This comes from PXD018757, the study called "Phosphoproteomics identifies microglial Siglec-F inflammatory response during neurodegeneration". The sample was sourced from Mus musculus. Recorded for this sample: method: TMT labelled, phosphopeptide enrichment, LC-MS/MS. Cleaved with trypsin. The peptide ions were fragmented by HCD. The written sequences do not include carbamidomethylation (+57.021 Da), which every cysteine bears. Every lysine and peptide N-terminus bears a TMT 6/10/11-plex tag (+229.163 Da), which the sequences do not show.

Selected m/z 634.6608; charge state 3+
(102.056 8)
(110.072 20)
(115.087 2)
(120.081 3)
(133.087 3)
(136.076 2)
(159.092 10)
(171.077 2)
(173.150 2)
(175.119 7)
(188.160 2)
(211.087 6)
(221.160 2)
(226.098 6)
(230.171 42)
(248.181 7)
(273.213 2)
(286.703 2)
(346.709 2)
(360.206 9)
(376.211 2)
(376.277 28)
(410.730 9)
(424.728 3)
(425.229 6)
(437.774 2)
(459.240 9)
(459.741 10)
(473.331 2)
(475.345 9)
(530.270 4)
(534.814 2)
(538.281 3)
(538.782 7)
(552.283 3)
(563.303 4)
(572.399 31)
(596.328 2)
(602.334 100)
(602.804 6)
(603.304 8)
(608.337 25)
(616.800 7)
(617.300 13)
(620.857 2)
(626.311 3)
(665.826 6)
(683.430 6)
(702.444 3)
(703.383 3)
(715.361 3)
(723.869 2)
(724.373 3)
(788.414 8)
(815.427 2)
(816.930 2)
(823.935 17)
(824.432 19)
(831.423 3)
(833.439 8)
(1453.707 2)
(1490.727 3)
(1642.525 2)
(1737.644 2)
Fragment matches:
102.056  immonium E
120.081  immonium F
159.092  immonium W
230.171  whole tag
286.703  y3++
360.206  b4++
376.277  y1
424.728  b5++
459.240  b6-H3PO4++
459.741  b6-H3PO4++ iso1
475.345  y2
552.283  b7-H3PO4++
563.303  b3
572.399  y3
616.800  b8-H3PO4++
683.430  y4-H2O
831.423  b5-NH3
Best candidate: GFERES[+79.9663]WEPVK
Posterior probability: 0.99
Molecular formula: C78[13C]8H131N18[15N]2O26P | Precursor mass error: +6.1 ppm | Explained intensity: 35% | Protein match: Calcium-dependent secretion activator 1 (Cadps, Q80TJ1) | Neutral mass: 1900.961 Da | Residues the ladder does not order: G1-E3, S6-E8